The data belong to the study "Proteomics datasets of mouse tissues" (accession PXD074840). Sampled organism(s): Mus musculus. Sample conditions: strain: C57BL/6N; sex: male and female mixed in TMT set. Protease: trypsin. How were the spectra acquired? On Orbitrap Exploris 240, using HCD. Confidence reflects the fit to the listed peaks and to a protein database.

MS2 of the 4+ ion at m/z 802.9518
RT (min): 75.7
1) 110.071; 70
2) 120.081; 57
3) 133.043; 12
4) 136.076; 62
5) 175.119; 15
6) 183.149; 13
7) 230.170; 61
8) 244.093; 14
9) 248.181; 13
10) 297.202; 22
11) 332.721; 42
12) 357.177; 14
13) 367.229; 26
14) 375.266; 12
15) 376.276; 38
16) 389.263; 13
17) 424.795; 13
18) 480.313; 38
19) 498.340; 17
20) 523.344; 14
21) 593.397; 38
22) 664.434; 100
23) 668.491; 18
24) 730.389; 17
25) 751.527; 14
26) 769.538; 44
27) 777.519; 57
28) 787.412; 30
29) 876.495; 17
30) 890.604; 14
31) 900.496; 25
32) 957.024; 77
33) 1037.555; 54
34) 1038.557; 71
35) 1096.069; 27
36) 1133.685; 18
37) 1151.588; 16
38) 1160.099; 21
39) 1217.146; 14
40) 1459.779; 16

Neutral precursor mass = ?
The expression (m/z − 1.00728) × 4 evaluates to 3207.778 Da.

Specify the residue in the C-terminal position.
Residue: arginine (R).

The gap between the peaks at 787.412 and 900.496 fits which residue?
Spacing 113.084 -> leucine or isoleucine (L/I), residue mass 113.084.

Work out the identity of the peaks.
{"175.119": "y(1)", "498.340": "y(4)", "787.412": "y(6)", "900.496": "y(7)", "1037.555": "y(8)", "1459.779": "y(12)", "730.389": "y(12)++", "957.024": "y(16)++", "1038.557": "y(17)++", "1096.069": "y(18)++", "1160.099": "y(19)++", "367.229": "b(1)", "480.313": "b(2)", "593.397": "b(3)", "297.202": "b(3)++", "664.434": "b(4)", "332.721": "b(4)++", "777.519": "b(5)", "389.263": "b(5)++", "890.604": "b(6)", "1133.685": "b(8)", "1151.588": "y(19)-NH3++", "244.093": "int(QD)", "357.177": "int(LQD)", "110.071": "H immonium", "133.043": "C(cam) immonium", "136.076": "Y immonium", "230.170": "cleaved tag"}

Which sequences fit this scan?
(tmt)-HILAILQDYPSLRPPIDHLC(cam)ELLPR
Confidence: firm, 99%

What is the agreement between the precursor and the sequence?
From the calculated m/z, 802.9521, an error of -0.4 ppm follows.